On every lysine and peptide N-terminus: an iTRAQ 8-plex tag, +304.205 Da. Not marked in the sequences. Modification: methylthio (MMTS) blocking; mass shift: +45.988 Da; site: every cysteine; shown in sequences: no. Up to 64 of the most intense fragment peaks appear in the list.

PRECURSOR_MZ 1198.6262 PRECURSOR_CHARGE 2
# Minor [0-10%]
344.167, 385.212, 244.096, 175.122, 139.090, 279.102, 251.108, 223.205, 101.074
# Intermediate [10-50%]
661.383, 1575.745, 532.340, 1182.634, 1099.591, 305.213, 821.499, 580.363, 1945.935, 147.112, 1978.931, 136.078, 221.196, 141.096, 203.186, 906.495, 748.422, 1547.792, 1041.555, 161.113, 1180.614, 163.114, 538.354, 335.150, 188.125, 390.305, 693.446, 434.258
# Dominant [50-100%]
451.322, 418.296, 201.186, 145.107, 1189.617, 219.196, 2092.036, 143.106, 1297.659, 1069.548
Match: LNESTGYIDYDQLEK
Confidence: 99%
Alternative assignments: -
Modified residues: only the fixed ones; Chemical formula: C92[13C]14H166N24[15N]2O36; Calculated mass: 2395.2368 Da; Cleavages seen: 13 of 14; Neutral mass: 2395.238 Da; Stretches of unproven order: Y10-D11
Assigned peaks: y1 = 451.322, y2 = 580.363, y3 = 693.446, y4 = 821.499, y6 = 1099.591, y10 = 1547.792, y14 = 1978.931, b1 = 418.296, b2 = 532.340, b3 = 661.383, b4 = 748.422, b6 = 906.495, b7 = 1069.548, b8 = 1182.634, b9 = 1297.659, b11 = 1575.745, b14 = 1945.935, a1 = 390.305, a7 = 1041.555, parent-H2O++ = 1189.617, immonium Y = 136.078, tag ion = 305.213

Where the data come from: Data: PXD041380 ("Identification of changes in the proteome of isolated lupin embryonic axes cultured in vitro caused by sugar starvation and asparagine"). Species in the dataset: Lupinus albus and Lupinus mutabilis. The study asks how sugar starvation and asparagine feeding change the proteome of lupin embryonic axes, with a focus on lipid breakdown, peroxisomes and autophagy. Embryonic axes of white lupin and Andean lupin were isolated from imbibed seeds and cultured for 96 h in the dark on Heller medium with or without 60 mM sucrose, each with or without 35 mM asparagine. Proteins were compared by multiplexed iTRAQ labelling in three independent experiments. Recorded for this sample: material: embryonic axes; time: 96 h in vitro culture; medium: Heller medium. Digest: trypsin. The experiment used Q Exactive as its mass spectrometer.